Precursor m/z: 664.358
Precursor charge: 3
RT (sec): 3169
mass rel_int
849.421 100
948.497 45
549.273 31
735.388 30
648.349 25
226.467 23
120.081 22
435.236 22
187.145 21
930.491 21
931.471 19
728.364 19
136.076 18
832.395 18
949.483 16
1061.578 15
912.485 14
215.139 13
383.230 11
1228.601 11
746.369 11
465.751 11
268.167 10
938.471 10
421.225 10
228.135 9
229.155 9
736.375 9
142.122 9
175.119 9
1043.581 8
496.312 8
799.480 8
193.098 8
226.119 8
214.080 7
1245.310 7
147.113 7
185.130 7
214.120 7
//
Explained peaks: 849.421 [y7]; 948.497 [y8]; 549.273 [y4]; 735.388 [y6]; 648.349 [y5]; 120.081 [imm F]; 435.236 [y3]; 187.145 [a2]; 930.491 [b9]; 931.471 [y8-NH3]; 728.364 [b7-H2O]; 136.076 [imm Y]; 832.395 [y7-NH3]; 1061.578 [y9]; 912.485 [b9-H2O]; 215.139 [b2]; 383.230 [int PTIA]; 746.369 [b7]; 465.751 [y8-H2O++]; 268.167 [b3-H2O]; 175.119 [y1]; 1043.581 [b10]; 496.312 [int PTIAL]; 185.130 [int IA]; 214.120 [int VN]
Match: LTADFPTIALVNSVNPYR
Certainty: 99%
Intensity explained: 77%
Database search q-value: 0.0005
Stretches of unproven order: L1-T2, A3-T7, I8-A9, P16-Y17

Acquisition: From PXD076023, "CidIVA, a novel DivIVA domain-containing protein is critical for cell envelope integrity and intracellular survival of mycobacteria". Sample details: organism: Mycobacterium smegmatis; material: cell lysate immunoprecipitate; treatment: anti-FLAG pull-down; time: 12 h growth. Proteins were subjected to digestion with trypsin. Fragment spectra were generated by HCD and measured on orbitrap.